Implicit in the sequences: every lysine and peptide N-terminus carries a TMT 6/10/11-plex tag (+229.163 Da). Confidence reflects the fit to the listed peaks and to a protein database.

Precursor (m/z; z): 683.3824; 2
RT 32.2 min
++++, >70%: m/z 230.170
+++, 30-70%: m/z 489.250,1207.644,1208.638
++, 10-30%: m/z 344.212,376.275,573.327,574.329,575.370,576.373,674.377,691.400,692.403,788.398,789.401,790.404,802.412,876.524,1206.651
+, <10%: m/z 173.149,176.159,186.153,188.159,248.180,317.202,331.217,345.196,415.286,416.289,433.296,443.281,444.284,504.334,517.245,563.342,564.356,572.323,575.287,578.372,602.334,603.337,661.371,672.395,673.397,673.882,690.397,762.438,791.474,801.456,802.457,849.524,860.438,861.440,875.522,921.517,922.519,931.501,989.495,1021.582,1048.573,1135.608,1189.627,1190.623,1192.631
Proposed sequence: ENTLDTSK
Confidence: toss-up, 50%
Competing matches: DGDGTITTK (long shot, 5%); another sequence or form (toss-up, 45%)
More than one sequence is compatible with the scan.
Precursor neutral mass: 1364.750 Da
Interpreted peaks for the leading candidate: 230.170 -> tag ion; 331.217 -> a1; 376.275 -> y1; 564.356 -> y3; 661.371 -> y4-H2O; 674.377 -> precursor-H2O++; 802.412 -> b5
Probably co-isolated: SGDLADAQK, charge 2, m/z 681.88; its peaks: 489.250 -> b3; 504.334 -> y2; 575.370 -> y3; 602.334 -> b4; 690.397 -> y4; 788.398 -> b6

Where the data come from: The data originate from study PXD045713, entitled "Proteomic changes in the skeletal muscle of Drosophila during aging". Biological source: Drosophila melanogaster. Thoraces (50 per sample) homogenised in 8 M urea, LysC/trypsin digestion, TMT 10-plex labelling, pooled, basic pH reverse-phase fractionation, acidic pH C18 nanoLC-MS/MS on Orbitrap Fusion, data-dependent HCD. Sample details: run type: fraction series; strain: w1118; material: thorax (skeletal muscle), male; mixed conditions: age 1 week and 8 weeks; fraction: 5. Digestion: trypsin. The spectra come from Orbitrap Fusion, and fragmentation was by HCD.